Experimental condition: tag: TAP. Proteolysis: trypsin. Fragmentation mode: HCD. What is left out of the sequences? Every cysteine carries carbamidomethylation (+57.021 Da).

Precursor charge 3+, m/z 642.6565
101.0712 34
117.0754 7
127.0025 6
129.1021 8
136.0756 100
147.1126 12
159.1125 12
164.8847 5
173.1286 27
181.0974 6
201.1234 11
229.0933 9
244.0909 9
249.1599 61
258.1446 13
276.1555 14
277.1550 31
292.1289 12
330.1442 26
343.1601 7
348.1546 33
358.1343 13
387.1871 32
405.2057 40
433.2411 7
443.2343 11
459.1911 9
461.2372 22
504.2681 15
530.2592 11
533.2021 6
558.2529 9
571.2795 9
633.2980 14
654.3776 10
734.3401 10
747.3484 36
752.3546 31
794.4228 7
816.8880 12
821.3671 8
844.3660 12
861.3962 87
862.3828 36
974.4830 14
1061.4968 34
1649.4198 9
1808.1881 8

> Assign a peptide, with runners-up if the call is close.
IYQPSYLSINNEVEEK (confidence 0.99)

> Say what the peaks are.
147.1126 y1 +K
276.1555 y2 +E
504.2681 y4 +VE
633.2980 y5 +E
747.3484 y6 +N
861.3962 y7 +N
974.4830 y8 +I
1061.4968 y9 +S
277.1550 b2 +IY
405.2057 b3 +Q
752.3546 b6 +PSY
129.1021 y1-H2O
258.1446 y2-H2O
387.1871 y3-H2O
844.3660 y7-NH3
816.8880 y14-NH3²⁺
571.2795 b5-H2O
734.3401 b6-H2O
249.1599 a2
173.1286 int LS-CO
201.1234 int LS
229.0933 int NN
244.0909 int NE
292.1289 int YQ
330.1442 int PSY-H2O
343.1601 int NEV
348.1546 int PSY
358.1343 int NNE
461.2372 int PSYL
101.0712 imm. Q
136.0756 imm. Y

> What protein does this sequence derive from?
Mitogen-activated protein kinase kinase kinase 5 (MAP3K5, Q99683), residues 569 to 584.

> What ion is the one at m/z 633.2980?
For m/z 633.2980, the assignment is y5: the last 5 residues (EVEEK), charge 1+.

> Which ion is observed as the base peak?
For m/z 136.0756, the assignment is imm. Y: the immonium ion of tyrosine.

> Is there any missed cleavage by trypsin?
No missed sites.